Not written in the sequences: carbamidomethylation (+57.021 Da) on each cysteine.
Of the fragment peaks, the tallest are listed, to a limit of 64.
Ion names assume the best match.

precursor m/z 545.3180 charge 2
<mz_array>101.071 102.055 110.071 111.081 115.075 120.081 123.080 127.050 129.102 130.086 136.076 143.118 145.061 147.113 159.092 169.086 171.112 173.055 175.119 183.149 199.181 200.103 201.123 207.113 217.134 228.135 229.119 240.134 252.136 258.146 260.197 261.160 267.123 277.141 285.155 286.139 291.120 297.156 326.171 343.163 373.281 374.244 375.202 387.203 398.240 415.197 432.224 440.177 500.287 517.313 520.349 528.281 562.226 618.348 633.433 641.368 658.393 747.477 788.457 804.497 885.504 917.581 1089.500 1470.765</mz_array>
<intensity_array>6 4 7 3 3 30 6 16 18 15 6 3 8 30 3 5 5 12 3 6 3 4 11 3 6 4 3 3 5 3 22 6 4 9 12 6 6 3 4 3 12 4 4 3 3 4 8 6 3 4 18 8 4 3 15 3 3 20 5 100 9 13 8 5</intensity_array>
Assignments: 147.113 [y1], 260.197 [y2], 373.281 [y3], 520.349 [y4], 633.433 [y5], 747.477 [y6], 374.244 [y6^2], 804.497 [y7], 917.581 [y8], 173.055 [b2], 286.139 [b3], 343.163 [b4], 129.102 [y1-H2O], 130.086 [y1-NH3], 440.177 [b5-NH3], 145.061 [a2], 258.146 [a3], 143.118 [int(LG-CO)], 171.112 [int(LG)], 201.123 [int(DL-CO)], 228.135 [int(NL)], 229.119 [int(DL)], 261.160 [int(LF)], 285.155 [int(LGN)], 375.202 [int(NLF)], 398.240 [int(LGNL)], 432.224 [int(GNLF)], 120.081 [imm(F)]
Peptide call: GDLGNLFILK, 99%
PTMs: none
Theoretical neutral mass: 1088.6230 Da
Precursor error: -1.4 ppm
Share of listed intensity explained: 69%
Bond coverage: 8 of 9
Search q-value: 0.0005
Precursor neutral mass: 1088.621 Da

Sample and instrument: The material is from Nicotiana benthamiana. The sample was digested using trypsin. The peak lists were processed by MaxQuant, which moves fragments of known charge to their 1+ m/z.